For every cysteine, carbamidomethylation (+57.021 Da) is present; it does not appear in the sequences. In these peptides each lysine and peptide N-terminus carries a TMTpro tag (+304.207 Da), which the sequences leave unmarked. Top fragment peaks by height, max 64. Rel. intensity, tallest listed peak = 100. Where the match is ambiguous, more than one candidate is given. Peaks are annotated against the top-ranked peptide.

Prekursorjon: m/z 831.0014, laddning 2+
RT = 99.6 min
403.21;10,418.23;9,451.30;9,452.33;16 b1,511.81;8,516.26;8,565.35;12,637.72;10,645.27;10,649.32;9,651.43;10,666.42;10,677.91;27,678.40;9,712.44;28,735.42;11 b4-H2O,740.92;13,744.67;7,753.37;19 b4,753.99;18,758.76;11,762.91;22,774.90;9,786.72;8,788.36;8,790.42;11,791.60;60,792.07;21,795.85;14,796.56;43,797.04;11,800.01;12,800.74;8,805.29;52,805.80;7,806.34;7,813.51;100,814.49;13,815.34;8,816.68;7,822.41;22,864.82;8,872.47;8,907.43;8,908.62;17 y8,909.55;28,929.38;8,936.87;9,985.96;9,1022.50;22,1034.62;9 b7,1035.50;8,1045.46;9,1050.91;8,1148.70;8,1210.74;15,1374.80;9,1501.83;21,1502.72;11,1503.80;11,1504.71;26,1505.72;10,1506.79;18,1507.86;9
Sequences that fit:
- FTSLPAILPELR 90%
Elemental formula: C72[13C]7H130N16[15N]2O20
Matched intensity: 7%
Backbone bonds with an ion: 3 of 11
Source protein: Aminotransferase (KY5_4777c, A0A291QEE0)
Protein's organism: Streptomyces formicae
Measured neutral mass: 1659.988 Da

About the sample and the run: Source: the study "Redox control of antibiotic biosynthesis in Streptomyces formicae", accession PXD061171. This sample is of Streptomyces formicae origin. Experimental condition: material: whole-cell biomass; medium: SFM agar; time: 5 days growth. The proteins were cleaved with trypsin. Instrument and fragmentation method: Orbitrap Eclipse, CID. Low-resolution MS/MS; allow 0.5 m/z on fragment masses.